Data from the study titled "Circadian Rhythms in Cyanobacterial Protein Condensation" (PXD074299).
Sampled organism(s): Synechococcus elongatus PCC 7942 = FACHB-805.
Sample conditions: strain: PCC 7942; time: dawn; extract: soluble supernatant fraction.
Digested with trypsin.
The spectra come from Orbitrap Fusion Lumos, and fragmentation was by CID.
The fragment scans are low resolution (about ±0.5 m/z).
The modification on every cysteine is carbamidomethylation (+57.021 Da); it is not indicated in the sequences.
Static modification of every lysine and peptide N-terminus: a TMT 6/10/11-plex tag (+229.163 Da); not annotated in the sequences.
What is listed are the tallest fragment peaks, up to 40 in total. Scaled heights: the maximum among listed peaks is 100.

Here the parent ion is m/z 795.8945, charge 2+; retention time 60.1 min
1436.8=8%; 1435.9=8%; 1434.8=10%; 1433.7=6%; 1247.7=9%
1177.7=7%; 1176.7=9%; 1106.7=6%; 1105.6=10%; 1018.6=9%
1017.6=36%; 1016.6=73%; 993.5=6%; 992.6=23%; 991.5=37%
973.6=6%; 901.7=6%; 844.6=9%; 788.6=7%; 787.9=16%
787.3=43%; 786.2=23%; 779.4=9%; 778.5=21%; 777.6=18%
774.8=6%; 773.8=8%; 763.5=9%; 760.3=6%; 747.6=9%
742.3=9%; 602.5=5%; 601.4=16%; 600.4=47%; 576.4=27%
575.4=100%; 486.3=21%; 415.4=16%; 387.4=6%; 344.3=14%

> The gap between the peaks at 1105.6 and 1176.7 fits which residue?
A gap of 71.1 fits alanine (A), residue mass 71.0.

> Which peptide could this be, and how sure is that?
  NAANPFGDGQASGR	0.99

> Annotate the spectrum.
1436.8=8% ?; 1435.9=8% ?; 1434.8=10% ?; 1433.7=6% ?; 1247.7=9% y13
1177.7=7% y12 isotope; 1176.7=9% y12; 1106.7=6% y11 isotope; 1105.6=10% y11; 1018.6=9% ?
1017.6=36% b8 isotope; 1016.6=73% b8; 993.5=6% ?; 992.6=23% y10 isotope; 991.5=37% y10
973.6=6% y10-H2O; 901.7=6% b7; 844.6=9% b6; 788.6=7% ?; 787.9=16% ?
787.3=43% precursor-H2O++; 786.2=23% ?; 779.4=9% ?; 778.5=21% ?; 777.6=18% ?
774.8=6% ?; 773.8=8% ?; 763.5=9% ?; 760.3=6% ?; 747.6=9% y8
742.3=9% ?; 602.5=5% ?; 601.4=16% b4 isotope; 600.4=47% b4; 576.4=27% y6 isotope
575.4=100% y6; 486.3=21% b3; 415.4=16% b2; 387.4=6% a2; 344.3=14% b1